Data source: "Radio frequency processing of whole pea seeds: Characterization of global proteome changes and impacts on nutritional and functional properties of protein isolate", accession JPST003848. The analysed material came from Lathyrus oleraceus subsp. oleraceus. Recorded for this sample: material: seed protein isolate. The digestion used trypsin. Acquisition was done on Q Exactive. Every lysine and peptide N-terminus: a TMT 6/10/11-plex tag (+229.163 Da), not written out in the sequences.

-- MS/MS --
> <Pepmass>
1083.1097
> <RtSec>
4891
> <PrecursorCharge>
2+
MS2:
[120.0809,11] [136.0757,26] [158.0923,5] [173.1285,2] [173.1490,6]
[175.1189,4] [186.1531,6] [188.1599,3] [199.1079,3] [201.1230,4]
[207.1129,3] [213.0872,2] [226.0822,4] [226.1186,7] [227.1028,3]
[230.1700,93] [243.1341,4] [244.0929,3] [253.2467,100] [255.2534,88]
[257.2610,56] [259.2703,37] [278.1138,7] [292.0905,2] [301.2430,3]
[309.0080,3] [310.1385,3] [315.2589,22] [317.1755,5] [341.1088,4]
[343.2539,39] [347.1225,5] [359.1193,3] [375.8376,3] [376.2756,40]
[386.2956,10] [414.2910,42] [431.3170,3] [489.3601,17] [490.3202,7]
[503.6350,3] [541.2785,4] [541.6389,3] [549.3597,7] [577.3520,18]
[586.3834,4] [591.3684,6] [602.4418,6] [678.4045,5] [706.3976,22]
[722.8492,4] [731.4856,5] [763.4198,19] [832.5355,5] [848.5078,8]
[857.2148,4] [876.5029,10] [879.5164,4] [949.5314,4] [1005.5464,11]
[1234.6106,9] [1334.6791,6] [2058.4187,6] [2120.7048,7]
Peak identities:
| m/z | ion |
|---|---|
| 136.0757 | immonium Y |
| 230.1700 | whole tag |
| 315.2589 | a1 |
| 341.1088 | internal END-H2O |
| 343.2539 | b1 |
| 359.1193 | internal END |
| 376.2756 | y1 |
| 386.2956 | a2 |
| 414.2910 | b2 |
| 489.3601 | y2 |
| 549.3597 | a3 |
| 577.3520 | b3 |
| 602.4418 | y3 |
| 678.4045 | a4 |
| 706.3976 | b4 |
| 731.4856 | y4 |
| 763.4198 | b5 |
| 832.5355 | y5 |
| 848.5078 | a6 |
| 876.5029 | b6 |
| 1005.5464 | b7 |
| 1234.6106 | b9 |
Likeliest peptide: LAYEGLENDVTEILK (0.99)
Modifications: only the fixed ones | Calculated monoisotopic mass: 2164.2033 Da | Backbone bonds with an ion: 13 of 14 | Organism: Pisum sativum | Residues the ladder does not order: N8-D9